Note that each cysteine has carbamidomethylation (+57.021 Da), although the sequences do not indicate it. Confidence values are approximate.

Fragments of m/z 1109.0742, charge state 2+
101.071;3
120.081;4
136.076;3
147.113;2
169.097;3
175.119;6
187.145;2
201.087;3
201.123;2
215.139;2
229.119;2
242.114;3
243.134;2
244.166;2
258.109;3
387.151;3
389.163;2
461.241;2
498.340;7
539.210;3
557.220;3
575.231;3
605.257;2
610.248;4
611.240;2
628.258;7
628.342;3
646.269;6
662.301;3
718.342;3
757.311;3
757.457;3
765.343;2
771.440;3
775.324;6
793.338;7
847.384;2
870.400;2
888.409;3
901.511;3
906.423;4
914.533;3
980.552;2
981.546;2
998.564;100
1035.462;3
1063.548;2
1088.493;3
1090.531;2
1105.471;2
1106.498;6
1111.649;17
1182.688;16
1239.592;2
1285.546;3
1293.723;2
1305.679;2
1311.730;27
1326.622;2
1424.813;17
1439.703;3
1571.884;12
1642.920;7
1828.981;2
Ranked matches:
#1 STAEGEAFIQ[Deamidated]ALPGSGTTPLLR - 0.99
Modifications: deamidation on Q10; Error: +0.6 ppm; Share of listed intensity explained: 82%; Bonds covered: 12 of 21; Protein match: Periplakin (PPL, O60437); Species: Homo sapiens
Matched peaks:
y1	175.119
y4	498.340
y7	757.457
y9	901.511
y10	998.564
y11	1111.649
y12	1182.688
y13	1311.730
y14	1424.813
y15	1571.884
y16	1642.920
y18	1828.981
b4	389.163
b6	575.231
b7	646.269
b8	793.338
b9	906.423
b10	1035.462
b11	1106.498
y10-H2O	980.552
y10-NH3	981.546
y13-H2O	1293.723
b3-H2O	242.114
b6-H2O	557.220
b7-H2O	628.258
b8-H2O	775.324
b9-H2O	888.409
b11-H2O	1088.493
a8	765.343
internal AE	201.087
internal IQ[Deamidated]-CO	215.139
internal IQ[Deamidated]	243.134
internal AEG	258.109
internal AEGE	387.151
internal EAFI	461.241
imm(F)	120.081

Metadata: Sample species: Homo sapiens. The sample was digested using trypsin. Peptides were fragmented with HCD.